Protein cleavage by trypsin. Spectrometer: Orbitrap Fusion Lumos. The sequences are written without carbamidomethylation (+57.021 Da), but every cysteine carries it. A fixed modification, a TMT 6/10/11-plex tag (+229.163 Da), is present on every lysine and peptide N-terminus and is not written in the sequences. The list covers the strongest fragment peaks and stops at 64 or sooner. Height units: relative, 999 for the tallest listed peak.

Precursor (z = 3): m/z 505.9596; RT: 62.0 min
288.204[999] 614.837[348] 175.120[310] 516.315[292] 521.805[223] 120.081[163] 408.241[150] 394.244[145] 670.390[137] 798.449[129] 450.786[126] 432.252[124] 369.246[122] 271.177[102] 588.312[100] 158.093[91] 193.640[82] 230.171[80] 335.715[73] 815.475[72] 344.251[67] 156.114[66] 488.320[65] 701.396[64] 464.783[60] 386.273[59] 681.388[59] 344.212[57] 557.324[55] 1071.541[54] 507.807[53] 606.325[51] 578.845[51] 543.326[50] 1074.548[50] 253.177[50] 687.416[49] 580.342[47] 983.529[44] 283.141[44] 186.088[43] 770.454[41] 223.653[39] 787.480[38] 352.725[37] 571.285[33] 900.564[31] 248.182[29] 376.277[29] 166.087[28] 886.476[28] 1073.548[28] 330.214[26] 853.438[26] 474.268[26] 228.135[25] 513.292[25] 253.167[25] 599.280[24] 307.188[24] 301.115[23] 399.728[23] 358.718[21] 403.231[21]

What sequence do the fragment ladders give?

Since the precursor at m/z 505.9596 has charge 3+, its neutral mass is 1514.857 Da.

With water plus a proton (19.018) as the starting point, the y ladder from the C-terminus reads:
y1 175.120: +156.102 = R
y2 288.204: +113.084 = L/I
y3 403.231: +115.027 = D
y4 474.268: +71.037 = A
y5 588.312: +114.044 = N
y6 701.396: +113.084 = L/I
y8 886.476: +185.080 = a gap that may be A + N, or G + Q (this step gives no order)
y9 983.529: +97.053 = P
Taking the last y ion from MH+ leaves 532.34 = a gap that may be F + R, after taking off the terminal +229.16 (this step gives no order)

Take a proton (1.007) as the start and read the b series from the N-terminus:
b1 386.273: +385.266 = R with the terminal +229.16
b ion 687.416: +301.143 = an unresolved gap
b ion 815.475: +128.059 = Q

b 386.273 plus y 983.529 differs from the neutral mass plus two protons by 147.07 = F
b 687.416 plus y 886.476 differs from the neutral mass plus two protons by 57.02 = G

RFPGQLNADLR matches; calculated mass 1514.852 Da. These steps cannot tell L from I.

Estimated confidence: high
Peaks accounted for: 120.081 [F immonium], 158.093 [y1-NH3], 175.120 [y1], 186.088 [internal-GQ], 193.640 [b1(2+)], 228.135 [internal-LN], 230.171 [tag ion], 271.177 [y2-NH3], 283.141 [internal-PGQ], 288.204 [y2], 301.115 [internal-NAD], 307.188 [b3-NH3(2+)], 344.212 [b4(2+)], 386.273 [b1], 399.728 [b5-NH3(2+)], 403.231 [y3], 408.241 [b5(2+)], 464.783 [b6(2+)], 474.268 [y4], 513.292 [b7-NH3(2+)], 516.315 [b2-NH3], 521.805 [b7(2+)], 557.324 [b8(2+)], 571.285 [y5-NH3], 588.312 [y5], 606.325 [b9-NH3(2+)], 614.837 [b9(2+)], 670.390 [b4-NH3], 687.416 [b4], 701.396 [y6], 787.480 [a5], 798.449 [b5-NH3], 815.475 [b5], 886.476 [y8], 983.529 [y9]